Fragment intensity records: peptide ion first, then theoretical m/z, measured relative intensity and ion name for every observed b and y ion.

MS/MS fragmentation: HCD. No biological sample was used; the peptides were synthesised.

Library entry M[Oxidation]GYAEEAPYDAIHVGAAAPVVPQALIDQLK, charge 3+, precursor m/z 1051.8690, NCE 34
1025.599|100 (y9+);
368.127|92 (b3+);
1320.789|59 (y12+);
205.064|41 (b2+);
1590.921|22 (y16+);
503.282|21 (y4+);
439.165|17 (b4+);
800.488|14 (y7+);
1124.667|14 (y10+);
1193.660|14 (y23++);
1391.826|13 (y13+);
616.366|12 (y5+);
729.451|11 (y6+);
568.207|11 (b5+);
388.255|10 (y3+);
768.287|8 (b7+);
260.197|8 (y2+);
1462.863|8 (y14+);
1827.049|6 (y18+);
1689.990|5 (y17+);
914.028|5 (y18++);
147.113|5 (y1+);
1533.900|4 (y15+);
1358.221|4 (y26++);
697.250|4 (b6+);
513.303|4 (y9++);
1229.179|3 (y24++);
1393.740|3 (y27++);
732.809|2 (b13++);
1223.736|2 (y11+)

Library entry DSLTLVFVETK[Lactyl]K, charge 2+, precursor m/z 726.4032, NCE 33
823.456|100 (y6+);
922.524|72 (y7+);
448.277|38 (y3+);
1035.609|33 (y8+);
577.319|32 (y4+);
676.388|28 (y5+);
347.229|27 (y2+);
147.113|26 (y1+);
1136.656|26 (y9+);
316.150|22 (b3+);
417.198|19 (b4+);
203.066|13 (b2+);
530.282|12 (b5+);
776.419|7 (b7+);
412.232|4 (y6++)

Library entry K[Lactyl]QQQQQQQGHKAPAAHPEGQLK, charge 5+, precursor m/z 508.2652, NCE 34
671.372|100 (y6+);
329.182|63 (b2+);
336.190|48 (y6++);
457.241|37 (b3+);
623.849|28 (y12++);
559.801|24 (y11++);
524.283|24 (y10++);
585.299|21 (b4+);
147.113|16 (y1+)

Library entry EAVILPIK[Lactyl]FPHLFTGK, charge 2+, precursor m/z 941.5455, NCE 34
1356.767|100 (y11+);
300.155|95 (b3+);
799.446|64 (y7+);
201.087|50 (b2+);
413.239|32 (b4+);
1146.631|21 (y9+);
1469.851|19 (y12+);
946.515|19 (y8+);
678.887|15 (y11++);
702.393|12 (y6+);
565.334|10 (y5+);
452.250|8 (y4+);
1259.715|6 (y10+);
305.182|6 (y3+);
204.134|6 (y2+);
147.113|4 (y1+);
735.429|3 (y12++);
526.324|2 (b5+);
630.361|2 (y10++);
1582.936|2 (y13+);
573.819|2 (y9++)

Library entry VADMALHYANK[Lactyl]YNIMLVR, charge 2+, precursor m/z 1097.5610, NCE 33
1456.762|100 (y11+);
1293.698|83 (y10+);
1593.821|52 (y12+);
797.414|33 (y12++);
1222.661|32 (y9+);
286.140|29 (b3+);
738.360|27 (b7+);
175.119|22 (y1+);
488.217|22 (b5+);
908.502|20 (y7+);
901.424|15 (b8+);
1108.618|13 (y8+);
1706.905|12 (y13+);
518.312|11 (y4+);
972.461|10 (b9+);
745.439|10 (y6+);
601.301|9 (b6+);
417.180|8 (b4+);
387.271|8 (y3+);
1086.504|6 (b10+);
171.113|6 (b2+);
1777.942|6 (y14+);
1286.620|5 (b11+);
853.956|4 (y13++);
631.396|4 (y5+);
274.187|4 (y2+);
954.995|3 (y15++);
1012.508|3 (y16++);
1563.726|2 (b13+)

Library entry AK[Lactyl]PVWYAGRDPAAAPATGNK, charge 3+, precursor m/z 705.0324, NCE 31
921.468|100 (y18++);
272.160|91 (b2+);
587.315|62 (y6+);
823.408|51 (y16++);
730.368|31 (y15++);
147.113|20 (y1+);
897.479|19 (y10+);
419.225|17 (y4+);
369.213|16 (b3+);
872.942|16 (y17++);
658.352|15 (y7+);
261.156|15 (y2+);
318.177|11 (y3+);
648.836|9 (y14++);
613.318|9 (y13++);
729.389|6 (y8+);
490.262|5 (y5+);
1296.666|4 (y14+);
294.161|3 (y6++);
1225.628|3 (y13+);
409.216|2 (b6++);
692.854|2 (b12++);
365.198|2 (y8++);
551.296|2 (b9++);
1459.729|1 (y15+);
728.373|1 (b13++);
1012.506|1 (y11+);
329.680|1 (y7++);
1526.775|1 (b14+);
1168.607|1 (y12+);
817.424|1 (b6+);
888.461|1 (b7+);
800.426|1 (y9+);
812.418|1 (b15++);
449.243|1 (y10++);
1384.701|1 (b12+);
1216.611|1 (b10+);
1101.584|1 (b9+);
245.635|1 (y5++)

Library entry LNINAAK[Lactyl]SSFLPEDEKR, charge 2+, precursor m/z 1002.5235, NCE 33
773.379|100 (y6+);
1207.595|89 (y10+);
228.134|80 (b2+);
1407.711|48 (y11+);
1478.749|43 (y12+);
1120.563|35 (y9+);
432.257|33 (y3+);
175.119|30 (y1+);
886.463|30 (y7+);
303.214|23 (y2+);
1033.531|22 (y8+);
1549.786|20 (y13+);
341.218|13 (b3+);
547.283|11 (y4+);
526.298|11 (b5+);
775.396|9 (y13++);
1663.829|8 (y14+);
597.336|7 (b6+);
797.452|6 (b7+);
455.261|6 (b4+)

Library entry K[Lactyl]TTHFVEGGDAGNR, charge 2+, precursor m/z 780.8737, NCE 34
1021.470|100 (y10+);
874.401|80 (y9+);
417.220|79 (y4+);
775.333|45 (y8+);
646.290|39 (y7+);
579.768|32 (y11++);
540.278|26 (b4+);
687.346|26 (b5+);
175.119|24 (y1+);
1158.529|19 (y11+);
403.219|16 (b3+);
1144.527|14 (b10+);
302.171|10 (b2+);
1259.576|10 (y12+)

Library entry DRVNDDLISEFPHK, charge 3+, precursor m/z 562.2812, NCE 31
715.301|100 (b6+);
785.405|84 (y13++);
828.385|75 (b7+);
744.367|72 (y6+);
147.113|44 (y1+);
381.224|27 (y3+);
284.172|24 (y2+);
857.452|21 (y7+);
528.293|20 (y4+);
600.274|10 (b5+);
657.336|9 (y5+);
429.229|8 (y7++);
358.154|7 (b6++);
372.687|7 (y6++);
300.640|6 (b5++);
414.696|5 (b7++);
543.285|4 (y9++);
485.247|3 (b4+);
264.650|3 (y4++);
941.469|3 (b8+);
191.116|2 (y3++);
1157.543|2 (b10+);
514.754|2 (b9++);
1028.501|1 (b9+);
1200.589|1 (y10+)